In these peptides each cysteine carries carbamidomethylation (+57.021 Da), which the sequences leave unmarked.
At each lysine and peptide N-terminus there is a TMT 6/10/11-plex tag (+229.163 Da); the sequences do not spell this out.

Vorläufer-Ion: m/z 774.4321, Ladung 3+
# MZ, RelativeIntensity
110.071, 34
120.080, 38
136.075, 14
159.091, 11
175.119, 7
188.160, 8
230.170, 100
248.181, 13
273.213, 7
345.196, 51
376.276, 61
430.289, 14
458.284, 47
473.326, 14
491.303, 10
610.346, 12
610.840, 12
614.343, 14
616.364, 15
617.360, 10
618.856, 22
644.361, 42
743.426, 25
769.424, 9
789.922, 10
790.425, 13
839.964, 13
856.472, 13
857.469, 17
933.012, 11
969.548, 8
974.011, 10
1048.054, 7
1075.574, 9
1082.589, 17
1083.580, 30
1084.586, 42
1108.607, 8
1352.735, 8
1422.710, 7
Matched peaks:
ion	m/z
y1 +K	376.276
y2 +D	491.303
y6++	618.856
y9++ +NID	789.922
b1 +D	345.196
b2 +L	458.284
b3 +W	644.361
b4 +V	743.426
b5 +N	857.469
y6-NH3++	610.346
a2	430.289
a3	616.364
imm W	159.091
cleaved tag	230.170
y9++ isotope	790.425
Putative IDs:
1. DLWVNIDQMEKDK (very high)
Mods: only the fixed ones | Formula: C95[13C]12H172N21[15N]3O30S | Monoisotopic mass: 2320.2706 Da | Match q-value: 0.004 | From protein: Plexin domain-containing protein 2 (PLXDC2, Q6UX71) | Location: 130-142 | Taxon: Homo sapiens | Precursor neutral mass: 2320.274 Da | Residues whose order the peaks leave open: I6-D7, Q8-K11

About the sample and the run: The material is from Homo sapiens. Conditions of this sample: material: vitreous humor. The peptides result from digestion with trypsin. MS/MS on Orbitrap Exploris 480, fragmentation by HCD.